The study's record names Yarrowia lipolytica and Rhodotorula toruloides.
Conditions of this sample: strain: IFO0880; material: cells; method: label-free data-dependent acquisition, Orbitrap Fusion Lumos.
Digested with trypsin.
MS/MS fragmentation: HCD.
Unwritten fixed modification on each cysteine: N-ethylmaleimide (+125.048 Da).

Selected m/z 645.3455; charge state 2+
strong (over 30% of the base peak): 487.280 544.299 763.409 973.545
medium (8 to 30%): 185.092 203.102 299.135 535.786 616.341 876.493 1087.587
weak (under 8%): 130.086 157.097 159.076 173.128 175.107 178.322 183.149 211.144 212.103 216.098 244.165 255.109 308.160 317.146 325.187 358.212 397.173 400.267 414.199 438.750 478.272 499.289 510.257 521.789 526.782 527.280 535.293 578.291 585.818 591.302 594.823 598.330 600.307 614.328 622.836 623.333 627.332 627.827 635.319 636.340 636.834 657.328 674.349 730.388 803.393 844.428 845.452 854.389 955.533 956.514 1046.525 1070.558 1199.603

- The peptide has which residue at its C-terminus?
  The residue is lysine (K).

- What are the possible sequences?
  TTNPLFESRPK [0.99]

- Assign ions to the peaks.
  {"244.165": "y2+ +PK", "400.267": "y3+ +R", "616.341": "y5+ +ES", "763.409": "y6+ +F", "876.493": "y7+ +L", "438.750": "y7++", "973.545": "y8+ +P", "487.280": "y8++", "1087.587": "y9+ +N", "544.299": "y9++", "594.823": "y10++ +T", "203.102": "b2+ +TT", "317.146": "b3+ +N", "414.199": "b4+ +P", "527.280": "b5+ +L", "674.349": "b6+ +F", "803.393": "b7+ +E", "1046.525": "b9+ +SR", "130.086": "y1-NH3+", "598.330": "y5-H2O+", "955.533": "y8-H2O+", "956.514": "y8-NH3+", "478.272": "y8-H2O++", "1070.558": "y9-NH3+", "535.293": "y9-H2O++", "535.786": "y9-NH3++", "585.818": "y10-H2O++", "185.092": "b2-H2O+", "299.135": "b3-H2O+", "397.173": "b4-NH3+", "510.257": "b5-NH3+", "657.328": "b6-NH3+", "175.107": "a2+", "499.289": "a5+", "636.340": "prec-H2O++", "636.834": "prec-NH3++", "183.149": "internal PL-CO", "211.144": "internal PL", "212.103": "internal NP", "216.098": "internal TN", "325.187": "internal NPL", "358.212": "internal PLF", "730.388": "internal PLFESR"}

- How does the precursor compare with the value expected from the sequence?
  The calculated m/z comes out at 645.3461, for an error of -0.9 ppm.